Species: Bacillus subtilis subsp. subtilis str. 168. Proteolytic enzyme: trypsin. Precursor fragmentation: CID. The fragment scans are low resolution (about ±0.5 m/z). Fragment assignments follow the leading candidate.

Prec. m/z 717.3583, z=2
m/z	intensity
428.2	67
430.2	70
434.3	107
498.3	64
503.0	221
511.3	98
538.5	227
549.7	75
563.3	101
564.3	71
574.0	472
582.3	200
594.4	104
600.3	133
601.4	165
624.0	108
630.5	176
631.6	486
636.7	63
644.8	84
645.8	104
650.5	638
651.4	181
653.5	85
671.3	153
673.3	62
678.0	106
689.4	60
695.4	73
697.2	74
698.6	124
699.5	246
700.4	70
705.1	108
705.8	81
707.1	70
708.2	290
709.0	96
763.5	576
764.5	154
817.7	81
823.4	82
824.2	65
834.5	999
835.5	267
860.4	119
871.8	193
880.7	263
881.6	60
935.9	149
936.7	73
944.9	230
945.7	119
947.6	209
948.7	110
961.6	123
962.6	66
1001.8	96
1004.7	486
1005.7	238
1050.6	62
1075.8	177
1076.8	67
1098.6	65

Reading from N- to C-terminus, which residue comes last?
It is arginine (R).

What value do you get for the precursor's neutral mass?
Neutral mass: 1432.702 Da; formula: (m/z − 1.00728) × 2.

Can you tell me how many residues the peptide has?
14 amino acid residues.

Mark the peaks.
430.2 b(5)+ | 434.3 y(3)+ | 503.0 y(9)++ | 538.5 y(10)++ | 563.3 y(4)+ | 574.0 y(11)++ | 582.3 b(7)-H2O+ | 600.3 b(7)+ | 631.6 y(12)++ | 650.5 y(5)+ | 651.4 y(5)+ 13C | 763.5 y(6)+ | 764.5 y(6)+ 13C | 834.5 y(7)+ | 835.5 y(7)+ 13C | 947.6 y(8)+ | 948.7 y(8)+ 13C | 1004.7 y(9)+ | 1005.7 y(9)+ 13C

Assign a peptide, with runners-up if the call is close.
GDDAAGLAISEKMR 99%